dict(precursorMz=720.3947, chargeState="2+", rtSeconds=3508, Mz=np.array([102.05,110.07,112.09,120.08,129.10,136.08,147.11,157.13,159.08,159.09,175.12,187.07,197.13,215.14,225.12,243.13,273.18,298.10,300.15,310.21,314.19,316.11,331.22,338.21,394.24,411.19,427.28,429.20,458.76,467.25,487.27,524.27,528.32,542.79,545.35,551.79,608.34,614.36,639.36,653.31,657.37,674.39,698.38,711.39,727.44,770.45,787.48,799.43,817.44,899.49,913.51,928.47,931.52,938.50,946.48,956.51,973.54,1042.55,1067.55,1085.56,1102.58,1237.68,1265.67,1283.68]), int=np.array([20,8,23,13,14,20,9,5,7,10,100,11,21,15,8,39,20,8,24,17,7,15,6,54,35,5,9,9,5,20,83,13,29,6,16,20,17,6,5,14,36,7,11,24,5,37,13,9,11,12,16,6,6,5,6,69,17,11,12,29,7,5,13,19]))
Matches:
- (-17.03)-QLLEGELETLRR | 99%
Molecular formula: C62H106N18O21
Theoretical neutral mass: 1438.7780 Da
Explained intensity: 80%
Protein match: Periplakin (PPL, O60437)
Position in protein: 1474-1485
Species: Homo sapiens
Residues whose order the peaks leave open: Q1-L2, T9-L10
What each peak is: 102.05: E immonium, 112.09: R-NH3 immonium, 159.08: int EG-CO, 175.12: y(1), 187.07: int EG, 197.13: a(2), 215.14: int TL, 225.12: b(2), 243.13: int LE, 298.10: int EGE-H2O, 300.15: int LEG, 310.21: a(3), 314.19: y(2)-NH3, 316.11: int EGE, 331.22: y(2), 338.21: b(3), 394.24: y(6)²⁺, 427.28: y(3)-NH3, 429.20: int LEGE, 458.76: y(7)²⁺, 467.25: b(4), 487.27: y(8)²⁺, 524.27: b(5), 528.32: y(4)-NH3, 542.79: y(9)-H2O²⁺, 545.35: y(4), 551.79: y(9)²⁺, 608.34: y(10)²⁺, 653.31: b(6), 657.37: y(5)-NH3, 674.39: y(5), 711.39: p-H2O²⁺, 770.45: y(6)-NH3, 787.48: y(6), 899.49: y(7)-NH3, 956.51: y(8)-NH3, 973.54: y(8), 1085.56: y(9)-NH3, 1102.58: y(9), 1237.68: a(11), 1265.67: b(11)

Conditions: Sample: Homo sapiens. Sample conditions: clinical group: histologically normal; time: adult; material: esophagus; extract: SDS-PAGE gel protein fractionation; method: gel fractionation, LTQ Orbitrap Velos; fraction: 15. The digestion used trypsin. Ion dissociation was performed by HCD.